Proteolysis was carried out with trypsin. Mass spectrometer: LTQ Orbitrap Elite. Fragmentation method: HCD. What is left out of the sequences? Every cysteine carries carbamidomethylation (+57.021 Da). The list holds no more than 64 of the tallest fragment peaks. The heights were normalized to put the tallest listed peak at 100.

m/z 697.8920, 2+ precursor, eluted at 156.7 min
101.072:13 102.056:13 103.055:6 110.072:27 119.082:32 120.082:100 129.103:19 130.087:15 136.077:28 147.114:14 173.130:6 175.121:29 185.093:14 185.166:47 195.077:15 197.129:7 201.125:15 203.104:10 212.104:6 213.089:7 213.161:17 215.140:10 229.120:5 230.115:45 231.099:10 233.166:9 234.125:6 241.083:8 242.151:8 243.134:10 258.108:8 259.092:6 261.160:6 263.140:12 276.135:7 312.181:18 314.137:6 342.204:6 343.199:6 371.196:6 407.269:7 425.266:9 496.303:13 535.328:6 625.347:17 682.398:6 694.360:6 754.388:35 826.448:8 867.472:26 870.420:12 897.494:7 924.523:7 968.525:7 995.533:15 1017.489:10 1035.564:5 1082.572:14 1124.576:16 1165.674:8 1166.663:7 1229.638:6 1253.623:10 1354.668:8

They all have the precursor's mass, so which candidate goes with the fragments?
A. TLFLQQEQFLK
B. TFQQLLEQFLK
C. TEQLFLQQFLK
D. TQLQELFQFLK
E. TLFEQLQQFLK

Which one? D, TQLQELFQFLK.

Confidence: near certain
Peak labels: 147.114 is y1, 407.269 is y3, 535.328 is y4, 682.398 is y5, 924.523 is y7, 1165.674 is y9, 230.115 is b2, 343.199 is b3, 129.103 is y1-H2O, 130.087 is y1-NH3, 1035.564 is y8-NH3, 212.104 is b2-H2O, 213.089 is b2-NH3, 371.196 is int LQE, 101.072 is imm. Q, 102.056 is imm. E, 120.082 is imm. F